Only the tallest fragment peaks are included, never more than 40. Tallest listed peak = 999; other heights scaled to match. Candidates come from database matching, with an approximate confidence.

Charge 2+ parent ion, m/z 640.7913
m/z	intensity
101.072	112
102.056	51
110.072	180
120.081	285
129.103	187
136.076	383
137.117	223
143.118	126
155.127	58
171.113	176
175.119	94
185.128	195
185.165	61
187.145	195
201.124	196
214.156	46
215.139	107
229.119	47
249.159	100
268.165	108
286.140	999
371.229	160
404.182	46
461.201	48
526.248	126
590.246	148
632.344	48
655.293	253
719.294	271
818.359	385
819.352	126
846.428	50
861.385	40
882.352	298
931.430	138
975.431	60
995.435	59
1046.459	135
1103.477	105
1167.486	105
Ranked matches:
1. LGDLYEEEM(+15.99)R(+10.01) | firm, 99%
Modifications: oxidation on M9 and a heavy SILAC label on R10; Molecular formula: C47[13C]6H83N9[15N]4O21S; Calculated monoisotopic mass: 1279.5630 Da; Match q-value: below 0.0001; Measured neutral mass: 1279.568 Da; Order taken from the database: E8-M9
Peak labels: {"185.13": "y(1)", "461.20": "y(3)", "590.25": "y(4)", "719.29": "y(5)", "882.35": "y(6)", "995.44": "y(7)", "1167.49": "y(9)", "171.11": "b(2)", "286.14": "b(3)", "268.17": "y(2)-CH4SO", "526.25": "y(4)-CH4SO", "655.29": "y(5)-CH4SO", "818.36": "y(6)-CH4SO", "143.12": "a(2)", "201.12": "internal DL-CO", "229.12": "internal DL", "102.06": "Imm-E", "136.08": "Imm-Y"}

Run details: Sample conditions: organism: Homo sapiens; hepatitis C virus; strain: Huh7.5; material: cell lysate streptavidin pull-down; extract: biotinylated proteins, streptavidin enrichment, in-gel trypsin digest. Digestion enzyme: trypsin. These are HCD spectra acquired on Q Exactive.